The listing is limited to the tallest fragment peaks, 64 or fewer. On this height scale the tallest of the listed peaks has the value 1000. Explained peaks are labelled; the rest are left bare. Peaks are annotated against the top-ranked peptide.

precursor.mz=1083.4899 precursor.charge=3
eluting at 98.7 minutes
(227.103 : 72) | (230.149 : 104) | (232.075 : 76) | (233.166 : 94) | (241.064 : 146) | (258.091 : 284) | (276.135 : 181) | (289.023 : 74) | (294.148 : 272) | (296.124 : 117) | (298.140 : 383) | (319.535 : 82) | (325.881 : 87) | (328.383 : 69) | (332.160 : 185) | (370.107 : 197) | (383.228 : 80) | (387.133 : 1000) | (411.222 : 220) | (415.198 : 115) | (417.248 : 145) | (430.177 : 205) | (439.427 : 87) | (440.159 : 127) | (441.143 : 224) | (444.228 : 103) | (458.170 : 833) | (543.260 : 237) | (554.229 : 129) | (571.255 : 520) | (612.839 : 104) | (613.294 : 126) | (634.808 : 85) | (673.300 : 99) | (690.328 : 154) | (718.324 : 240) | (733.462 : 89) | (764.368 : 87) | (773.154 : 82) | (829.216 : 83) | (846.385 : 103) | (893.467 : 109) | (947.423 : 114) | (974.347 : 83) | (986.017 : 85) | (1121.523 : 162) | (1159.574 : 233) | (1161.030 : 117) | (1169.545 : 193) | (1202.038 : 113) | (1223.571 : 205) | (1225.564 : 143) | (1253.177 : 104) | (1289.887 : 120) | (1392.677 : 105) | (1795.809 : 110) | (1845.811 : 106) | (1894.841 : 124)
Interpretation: no confident match
Measured neutral mass: 3247.448 Da

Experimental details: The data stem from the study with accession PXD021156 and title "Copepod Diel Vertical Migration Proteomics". The study examines how daily physiological rhythms and diel vertical migration affect the metabolism of the subtropical copepod Pleuromamma xiphias. Individual copepods were collected in plankton tows at different times of day, representing different phases of migration, and were analysed by label-free proteomics with repeat injections. Sample details: organism: Pleuromamma xiphias; material: whole body (single copepod); setting: open ocean, subtropical Atlantic, plankton tow. Cleavage enzyme: trypsin. Setup: Q Exactive, HCD.